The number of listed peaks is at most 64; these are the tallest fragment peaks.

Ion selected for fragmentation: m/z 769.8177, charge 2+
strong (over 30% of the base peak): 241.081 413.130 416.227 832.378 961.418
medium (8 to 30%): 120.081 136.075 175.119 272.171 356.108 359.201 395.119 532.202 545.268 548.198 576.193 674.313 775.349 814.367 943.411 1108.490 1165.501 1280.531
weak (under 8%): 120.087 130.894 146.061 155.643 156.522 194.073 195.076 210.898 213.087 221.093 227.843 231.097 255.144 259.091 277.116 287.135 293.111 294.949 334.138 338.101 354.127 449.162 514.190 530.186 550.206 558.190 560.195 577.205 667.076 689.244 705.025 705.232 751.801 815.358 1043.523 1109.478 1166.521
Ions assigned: y1 at 175.12, y2 at 272.17, y3 at 359.20, y4 at 416.23, y5 at 545.27, y6 at 674.31, y7 at 775.35, y8 at 832.38, y9 at 961.42, y10 at 1108.49, y11 at 1165.50, y12 at 1280.53, b2 at 259.09, y2-NH3 at 255.14, y8-H2O at 814.37, y8-NH3 at 815.36, y9-H2O at 943.41, b2-H2O at 241.08, b3-H2O at 356.11, b4-H2O at 413.13, b5-H2O at 560.20, b6-H2O at 689.24, a2 at 231.10, internal FE at 277.12, internal GFE at 334.14, internal EDGF at 449.16, F immonium at 120.08
Top candidate: Q[+0.9840]EDGFEGTEEGSPR
Probability correct: 0.99
Molecular formula: C62H91N17O29 | Monoisotopic mass: 1537.6169 Da | Precursor mass error: +2.6 ppm | Matched intensity: 80%

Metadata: Species of origin: Homo sapiens. How were the ions fragmented? By HCD.